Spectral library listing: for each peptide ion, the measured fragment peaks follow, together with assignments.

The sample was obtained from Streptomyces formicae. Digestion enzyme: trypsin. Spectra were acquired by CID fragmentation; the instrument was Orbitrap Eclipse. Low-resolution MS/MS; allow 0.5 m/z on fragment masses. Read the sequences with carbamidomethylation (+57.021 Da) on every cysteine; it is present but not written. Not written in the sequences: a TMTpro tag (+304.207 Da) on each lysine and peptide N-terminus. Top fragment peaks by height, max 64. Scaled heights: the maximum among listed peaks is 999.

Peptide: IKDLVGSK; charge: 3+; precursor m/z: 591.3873
230.1	103	?
305.2	91	?
390.3	153	a1
418.3	797	b1
425.8	75	b2 2+
426.3	128	?
451.3	455	y1
482.9	77	?
483.3	834	b3 2+
483.8	184	?
531.4	417	?
538.2	49	y2
539.8	654	b4 2+
540.4	170	?
550.4	152	?
558.2	136	?
559.3	88	?
560.3	57	?
569.4	53	?
573.2	96	?
575.3	140	?
575.9	60	?
579.3	57	?
582.3	142	?
582.7	58	?
585.4	89	p-H2O 3+
595.4	108	y3
617.9	87	b6 2+
624.3	72	?
632.4	168	?
651.5	457	?
661.4	74	b7 2+
677.8	113	y7 2+
694.4	152	y4
696.3	52	?
713.5	82	?
731.5	143	?
764.5	859	?
765.3	90	?
770.9	64	?
772.0	186	?
772.5	50	?
799.2	98	?
800.1	63	?
806.0	141	?
806.5	547	?
807.0	364	?
807.5	733	y5
808.0	999	?
808.4	925	?
808.9	597	?
809.5	665	?
810.1	127	?
821.9	52	?
877.7	72	?
952.7	188	?
1020.7	107	?
1021.7	377	?
1022.7	156	?
1023.7	188	?
1024.7	494	?
1025.7	372	?
1026.7	405	?
1027.7	373	?
Assignment confidence: high

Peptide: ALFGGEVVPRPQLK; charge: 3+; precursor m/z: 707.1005
376.2	130	b1
451.2	96	y1
489.4	145	b2 or y11-H2O 3+
513.3	31	?
521.8	73	?
571.4	39	y7 2+
580.4	51	?
620.9	233	y8 2+
621.4	104	?
633.3	70	?
633.9	132	?
636.4	90	b3
646.4	198	?
646.9	69	?
657.9	36	?
662.8	32	?
665.8	61	?
666.3	90	b10 2+
666.9	29	?
671.8	32	?
672.3	42	?
672.7	31	?
689.3	70	?
690.4	49	?
692.7	31	?
697.8	44	?
742.4	124	y11 2+
742.8	51	?
749.1	32	?
749.4	37	?
750.8	77	?
789.5	134	y4
815.9	193	y12 2+
816.5	130	?
834.9	48	b13 2+
872.5	190	y13 2+
873.0	165	?
879.5	118	b6
880.4	64	b6 13C
908.0	58	?
908.4	40	?
944.0	64	?
944.5	58	?
945.6	114	y5
946.1	60	?
973.5	46	?
978.6	75	b7
979.6	447	?
980.0	999	?
980.5	616	?
981.0	286	?
981.5	706	?
982.0	663	?
982.6	827	?
983.0	578	?
983.5	156	?
995.1	63	?
996.1	49	?
996.6	37	?
1025.6	38	y6-NH3
1042.7	66	y6
1077.5	69	b8
1078.6	46	b8 13C
1256.7	34	?
Assignment confidence: high

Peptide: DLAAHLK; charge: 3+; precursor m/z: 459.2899
251.1	21	?
305.2	21	?
350.8	15	?
351.2	296	y3 2+
351.8	52	?
369.2	16	?
384.2	15	?
385.6	64	?
386.9	75	y4 2+
388.3	40	?
392.7	200	?
393.2	55	?
397.7	18	?
398.7	19	?
406.2	39	?
406.7	999	b5 2+
407.3	221	?
420.2	195	b1
423.6	117	?
431.3	30	?
433.1	57	?
438.3	29	?
441.2	59	?
442.3	25	?
447.6	26	?
449.2	43	?
450.2	142	?
451.3	589	y1
452.3	89	y1 13C
453.3	135	p-H2O 3+
472.3	24	?
478.8	252	y6 2+
479.4	66	?
506.3	13	?
529.3	27	?
533.3	37	b2
536.7	15	?
537.5	42	?
544.6	58	?
545.1	32	?
547.3	18	?
563.4	27	?
564.4	497	y2
564.9	16	?
565.4	88	?
573.7	28	?
582.4	20	?
601.2	17	?
604.4	76	b3
605.1	21	?
607.8	25	?
608.3	102	?
608.9	66	?
609.7	153	?
610.3	114	?
610.9	134	?
611.3	130	?
611.9	26	?
623.9	14	?
671.3	34	?
674.4	21	?
675.4	513	b4
676.4	117	b4 13C
701.4	40	y3
Assignment confidence: high

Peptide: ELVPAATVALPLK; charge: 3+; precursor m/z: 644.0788
305.2	11	?
331.2	43	y3 2+
331.7	13	?
387.7	17	?
388.3	21	?
451.3	52	y1
461.3	16	?
484.7	17	?
493.7	12	?
534.4	138	b8-H2O 2+
535.0	24	?
543.3	102	b8 2+
543.9	37	?
546.4	26	y2-H2O
547.3	12	?
564.4	16	?
570.3	12	?
570.8	79	?
574.3	11	?
578.3	38	?
578.9	999	b9 2+
579.4	368	?
582.2	11	?
583.8	122	?
584.5	10	?
600.4	17	?
616.4	21	?
619.1	27	?
624.3	11	?
626.3	17	?
627.1	12	?
634.9	13	?
635.4	24	b10 2+
660.5	23	?
661.5	584	y3
662.5	126	y3 13C
740.4	14	?
765.7	12	?
774.6	32	y4
845.6	54	y5
846.4	14	y5 13C
885.5	15	b6
1156.7	10	b9
1269.7	33	b10
1270.7	11	b10 13C
Assignment confidence: high

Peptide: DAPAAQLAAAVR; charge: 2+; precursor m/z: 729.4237
365.5	83	?
420.2	533	b1
431.2	92	?
451.2	106	?
486.2	142	?
491.2	276	b2
521.8	126	?
557.3	131	?
601.8	73	?
631.6	359	?
632.2	171	?
639.4	201	?
652.6	78	?
658.4	73	?
659.3	102	b4
677.0	124	?
684.8	79	?
687.5	495	?
694.3	147	?
694.7	209	?
699.9	186	?
701.3	78	?
702.2	116	?
702.9	730	?
703.4	559	?
705.0	83	?
706.2	80	?
707.7	70	?
708.1	77	?
708.7	252	?
711.4	394	?
712.3	67	?
713.4	472	?
715.9	102	?
717.3	102	?
717.8	67	?
720.5	529	p-H2O 2+
758.7	159	?
759.3	75	?
799.6	88	y8
837.3	66	?
858.4	96	b6
920.4	69	?
947.9	68	?
967.5	549	y10
967.9	68	?
984.4	139	?
984.9	155	?
1021.5	87	y11-NH3
1022.6	108	?
1038.6	999	y11
1039.5	168	y11 13C
1069.5	82	?
1113.6	86	b9
1228.6	146	?
1283.7	157	b11
1296.7	133	?
1297.7	640	?
1298.7	284	?
1299.6	220	?
1300.7	571	?
1301.8	478	?
1302.7	651	?
1303.7	298	?
Assignment confidence: high